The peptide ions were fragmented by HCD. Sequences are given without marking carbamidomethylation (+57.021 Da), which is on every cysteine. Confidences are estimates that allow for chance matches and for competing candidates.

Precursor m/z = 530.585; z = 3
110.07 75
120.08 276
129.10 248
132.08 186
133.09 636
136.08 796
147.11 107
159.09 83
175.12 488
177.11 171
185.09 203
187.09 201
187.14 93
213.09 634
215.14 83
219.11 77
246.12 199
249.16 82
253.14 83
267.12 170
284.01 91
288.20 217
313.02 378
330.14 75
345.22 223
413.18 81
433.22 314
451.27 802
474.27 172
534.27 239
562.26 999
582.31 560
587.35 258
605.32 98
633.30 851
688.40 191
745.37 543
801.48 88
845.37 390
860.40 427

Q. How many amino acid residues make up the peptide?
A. 12 residues.

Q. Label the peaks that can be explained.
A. immonium F at 120.08, immonium Y at 136.08, y1 at 175.12, int PD-CO at 185.09, int PD at 213.09, y2 at 288.20, b3 at 433.22, y3 at 451.27, a4 at 534.27, b4 at 562.26, y4 at 582.31, b5 at 633.30, y5 at 745.37, b7 at 845.37, y6 at 860.40

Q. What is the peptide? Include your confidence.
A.
- RFEEAPDYMYLR, firm

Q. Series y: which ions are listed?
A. y1, y2, y3, y4, y5 and y6.

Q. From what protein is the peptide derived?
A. Casein kinase I isoform alpha (CSNK1A1, P48729), residues 267 to 278.